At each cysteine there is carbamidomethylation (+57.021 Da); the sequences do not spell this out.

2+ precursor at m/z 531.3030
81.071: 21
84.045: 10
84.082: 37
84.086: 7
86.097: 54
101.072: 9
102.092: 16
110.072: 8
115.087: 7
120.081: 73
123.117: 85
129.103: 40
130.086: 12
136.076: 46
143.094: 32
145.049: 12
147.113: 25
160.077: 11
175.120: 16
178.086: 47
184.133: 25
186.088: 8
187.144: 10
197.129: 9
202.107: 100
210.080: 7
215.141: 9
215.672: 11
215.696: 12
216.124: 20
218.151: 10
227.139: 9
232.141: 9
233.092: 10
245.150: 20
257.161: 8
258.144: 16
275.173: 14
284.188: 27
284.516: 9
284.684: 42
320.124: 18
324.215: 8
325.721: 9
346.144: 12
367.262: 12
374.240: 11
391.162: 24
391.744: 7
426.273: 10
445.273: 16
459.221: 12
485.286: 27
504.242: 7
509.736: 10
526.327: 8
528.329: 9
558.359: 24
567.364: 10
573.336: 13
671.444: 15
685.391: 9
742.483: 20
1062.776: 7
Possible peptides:
1) (ac)-YNALLAVQK | 85%
2) none of these | 15%
Modified residues: acetylation on the N-terminus; Precursor mass error: -0.2 ppm; Share of listed intensity explained: 36%; Backbone bonds with an ion: 7 of 8; Measured neutral mass: 1060.591 Da; Order not fixed by the main ion series: Y1-N2
Labelled peaks: y1 at 147.113, y2 at 275.173, y3 at 374.240, y4 at 445.273, y5 at 558.359, y6 at 671.444, y7 at 742.483, b2 at 320.124, b3 at 391.162, b4 at 504.242, y1-H2O at 129.103, y1-NH3 at 130.086, y2-H2O at 257.161, y2-NH3 at 258.144, a1 at 178.086, imm(Q-NH3) at 84.045, imm(K-NH3) at 84.082, imm(L/I) at 86.097, imm(Q) at 101.072, imm(Y) at 136.076

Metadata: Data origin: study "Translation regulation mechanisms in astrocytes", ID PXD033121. The sample is from Mus musculus. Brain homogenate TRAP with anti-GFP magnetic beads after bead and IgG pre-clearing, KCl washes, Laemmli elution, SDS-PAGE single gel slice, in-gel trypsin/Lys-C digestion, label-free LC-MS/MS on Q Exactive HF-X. Enzymatic digestion was performed using trypsin. Precursor fragmentation: HCD.